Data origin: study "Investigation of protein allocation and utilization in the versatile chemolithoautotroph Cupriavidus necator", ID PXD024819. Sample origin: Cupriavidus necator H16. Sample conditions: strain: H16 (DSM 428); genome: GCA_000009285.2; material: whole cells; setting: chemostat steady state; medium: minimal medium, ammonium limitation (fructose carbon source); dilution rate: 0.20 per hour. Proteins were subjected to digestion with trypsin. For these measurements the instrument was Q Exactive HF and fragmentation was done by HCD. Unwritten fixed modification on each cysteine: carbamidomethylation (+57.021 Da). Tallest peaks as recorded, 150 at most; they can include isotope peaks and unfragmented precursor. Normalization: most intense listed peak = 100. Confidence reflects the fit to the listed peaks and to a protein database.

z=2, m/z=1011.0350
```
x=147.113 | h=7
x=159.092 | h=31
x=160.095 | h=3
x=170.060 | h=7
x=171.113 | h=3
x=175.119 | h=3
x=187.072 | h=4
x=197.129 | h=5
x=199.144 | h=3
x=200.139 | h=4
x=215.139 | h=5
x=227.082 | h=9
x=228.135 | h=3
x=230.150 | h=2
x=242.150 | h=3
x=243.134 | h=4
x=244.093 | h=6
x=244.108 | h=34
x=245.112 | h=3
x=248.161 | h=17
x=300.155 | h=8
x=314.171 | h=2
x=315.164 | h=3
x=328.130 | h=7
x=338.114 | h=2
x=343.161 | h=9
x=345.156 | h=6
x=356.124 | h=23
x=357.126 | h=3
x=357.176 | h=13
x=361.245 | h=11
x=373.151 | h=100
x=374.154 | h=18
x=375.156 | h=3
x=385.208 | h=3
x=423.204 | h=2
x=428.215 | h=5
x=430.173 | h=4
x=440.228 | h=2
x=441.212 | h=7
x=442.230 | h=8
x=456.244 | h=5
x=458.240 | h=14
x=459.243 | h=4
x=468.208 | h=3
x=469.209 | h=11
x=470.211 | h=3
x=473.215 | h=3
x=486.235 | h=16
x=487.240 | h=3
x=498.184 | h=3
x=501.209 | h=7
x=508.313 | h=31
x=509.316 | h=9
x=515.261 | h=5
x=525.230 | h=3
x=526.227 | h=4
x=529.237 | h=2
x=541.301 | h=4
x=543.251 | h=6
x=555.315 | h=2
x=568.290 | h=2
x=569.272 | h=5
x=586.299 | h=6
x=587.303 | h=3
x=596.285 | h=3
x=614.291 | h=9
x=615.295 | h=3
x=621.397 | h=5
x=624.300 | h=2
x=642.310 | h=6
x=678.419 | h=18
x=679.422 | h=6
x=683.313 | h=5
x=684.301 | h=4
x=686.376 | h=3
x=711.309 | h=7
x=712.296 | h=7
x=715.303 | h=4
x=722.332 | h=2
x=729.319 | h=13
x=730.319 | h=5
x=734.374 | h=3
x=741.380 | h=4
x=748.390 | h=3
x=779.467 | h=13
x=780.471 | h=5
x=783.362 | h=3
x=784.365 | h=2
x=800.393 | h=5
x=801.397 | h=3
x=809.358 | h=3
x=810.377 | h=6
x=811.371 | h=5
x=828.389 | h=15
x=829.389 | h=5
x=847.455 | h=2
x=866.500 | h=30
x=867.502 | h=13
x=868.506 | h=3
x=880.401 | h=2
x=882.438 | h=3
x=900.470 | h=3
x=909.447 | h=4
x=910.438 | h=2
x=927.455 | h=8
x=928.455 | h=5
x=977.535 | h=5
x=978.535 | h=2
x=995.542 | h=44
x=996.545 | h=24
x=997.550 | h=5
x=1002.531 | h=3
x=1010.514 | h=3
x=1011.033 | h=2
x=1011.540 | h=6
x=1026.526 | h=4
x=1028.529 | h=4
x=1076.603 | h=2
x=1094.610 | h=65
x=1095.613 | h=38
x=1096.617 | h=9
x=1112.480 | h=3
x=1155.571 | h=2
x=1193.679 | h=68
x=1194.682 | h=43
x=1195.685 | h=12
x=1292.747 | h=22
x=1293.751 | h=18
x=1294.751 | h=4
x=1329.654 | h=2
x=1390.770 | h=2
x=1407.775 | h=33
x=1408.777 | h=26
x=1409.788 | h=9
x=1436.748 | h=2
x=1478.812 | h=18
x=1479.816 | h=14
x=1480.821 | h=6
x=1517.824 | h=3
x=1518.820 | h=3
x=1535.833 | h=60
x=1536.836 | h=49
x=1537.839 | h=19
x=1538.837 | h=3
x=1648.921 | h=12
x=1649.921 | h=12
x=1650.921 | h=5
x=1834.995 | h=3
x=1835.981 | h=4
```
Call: WGEIGADVVVESTGIFLTK [99%]
Chemical formula: C93H145N21O29; Calculated mass: 2020.0517 Da; Precursor mass error: +1.8 ppm; Backbone bonds with an ion: 18 of 18; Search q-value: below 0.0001
Matched peaks: 147.113 -> y1, 159.092 -> immonium W, 160.095 -> immonium W isotope, 171.113 -> int(IG), 187.072 -> int(GE), 197.129 -> int(LT-H2O), 199.144 -> int(VV), 215.139 -> int(LT), 230.150 -> y2-H2O, 242.150 -> int(IGA), 243.134 -> int(EI), 244.093 -> int(GAD), 244.108 -> b2, 245.112 -> b2 isotope, 248.161 -> y2, 300.155 -> int(GEI), 314.171 -> int(DVV), 343.161 -> int(GADV), 345.156 -> a3, 357.176 -> int(GEIG), 361.245 -> y3, 373.151 -> b3, 374.154 -> b3 isotope, 375.156 -> b3 2nd isotope, 385.208 -> int(ADVV), 458.240 -> a4, 459.243 -> a4 isotope, 486.235 -> b4, 487.240 -> b4 isotope, 508.313 -> y4, 509.316 -> y4 isotope, 515.261 -> a5, 543.251 -> b5, 586.299 -> a6, 587.303 -> a6 isotope, 596.285 -> b6-H2O, 614.291 -> b6, 615.295 -> b6 isotope, 621.397 -> y5, 678.419 -> y6, 679.422 -> y6 isotope, 711.309 -> b7-H2O, 729.319 -> b7, 730.319 -> b7 isotope, 779.467 -> y7, 780.471 -> y7 isotope, 800.393 -> a8, 801.397 -> a8 isotope, 810.377 -> b8-H2O, 828.389 -> b8, 829.389 -> b8 isotope, 866.500 -> y8, 867.502 -> y8 isotope, 868.506 -> y8 2nd isotope, 909.447 -> b9-H2O, 927.455 -> b9, 928.455 -> b9 isotope, 977.535 -> y9-H2O, 978.535 -> y9-H2O isotope, 995.542 -> y9, 996.545 -> y9 isotope, 997.550 -> y9 2nd isotope, 1011.033 -> precursor++, 1026.526 -> b10, 1076.603 -> y10-H2O, 1094.610 -> y10, 1095.613 -> y10 isotope, 1096.617 -> y10 2nd isotope, 1155.571 -> b11, 1193.679 -> y11, 1194.682 -> y11 isotope, 1195.685 -> y11 2nd isotope, 1292.747 -> y12, 1293.751 -> y12 isotope, 1294.751 -> y12 2nd isotope, 1407.775 -> y13, 1408.777 -> y13 isotope, 1409.788 -> y13 2nd isotope, 1478.812 -> y14, 1479.816 -> y14 isotope, 1480.821 -> y14 2nd isotope, 1517.824 -> y15-H2O, 1518.820 -> y15-H2O isotope, 1535.833 -> y15, 1536.836 -> y15 isotope, 1537.839 -> y15 2nd isotope, 1538.837 -> y15 3rd isotope, 1648.921 -> y16, 1649.921 -> y16 isotope, 1650.921 -> y16 2nd isotope, 1834.995 -> y18